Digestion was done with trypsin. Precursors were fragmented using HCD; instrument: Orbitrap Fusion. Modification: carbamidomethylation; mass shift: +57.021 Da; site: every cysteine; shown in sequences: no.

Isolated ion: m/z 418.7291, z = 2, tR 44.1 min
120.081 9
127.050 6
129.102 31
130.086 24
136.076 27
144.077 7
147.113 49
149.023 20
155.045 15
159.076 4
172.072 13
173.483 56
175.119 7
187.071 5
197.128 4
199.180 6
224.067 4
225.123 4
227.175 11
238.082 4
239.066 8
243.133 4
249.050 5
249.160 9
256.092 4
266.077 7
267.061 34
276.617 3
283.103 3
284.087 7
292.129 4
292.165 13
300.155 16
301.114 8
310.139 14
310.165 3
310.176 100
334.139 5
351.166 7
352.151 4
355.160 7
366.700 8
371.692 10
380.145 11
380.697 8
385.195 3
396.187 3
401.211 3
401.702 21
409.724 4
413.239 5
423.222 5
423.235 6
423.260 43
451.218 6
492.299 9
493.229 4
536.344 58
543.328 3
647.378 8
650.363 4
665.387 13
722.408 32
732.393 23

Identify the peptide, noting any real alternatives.
1) NGELLYK, 0.99

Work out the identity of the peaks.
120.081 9 ?
127.050 6 ?
129.102 31 y_1-H2O
130.086 24 y_1-NH3
136.076 27 imm(Y)
144.077 7 a_2
147.113 49 y_1
149.023 20 ?
155.045 15 b_2-NH3
159.076 4 int(GE-CO)
172.072 13 b_2
173.483 56 ?
175.119 7 ?
187.071 5 int(GE)
197.128 4 ?
199.180 6 int(LL-CO)
224.067 4 ?
225.123 4 int(EL-H2O)
227.175 11 int(LL)
238.082 4 ?
239.066 8 ?
243.133 4 int(EL)
249.050 5 ?
249.160 9 ?
256.092 4 ?
266.077 7 ?
267.061 34 ?
276.617 3 ?
283.103 3 b_3-H2O
284.087 7 b_3-NH3
292.129 4 ?
292.165 13 y_2-H2O
300.155 16 int(GEL)
301.114 8 b_3
310.139 14 ?
310.165 3 ?
310.176 100 y_2
334.139 5 ?
351.166 7 ?
352.151 4 ?
355.160 7 ?
366.700 8 ?
371.692 10 ?
380.145 11 ?
380.697 8 ?
385.195 3 ?
396.187 3 b_4-H2O
401.211 3 ?
401.702 21 ?
409.724 4 precursor-H2O^2
413.239 5 int(GELL)
423.222 5 ?
423.235 6 ?
423.260 43 y_3
451.218 6 ?
492.299 9 ?
493.229 4 ?
536.344 58 y_4
543.328 3 ?
647.378 8 y_5-H2O
650.363 4 ?
665.387 13 y_5
722.408 32 y_6
732.393 23 ?

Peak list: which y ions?
y1, y2, y3, y4, y5 and y6.

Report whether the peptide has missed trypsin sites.
Count: 0.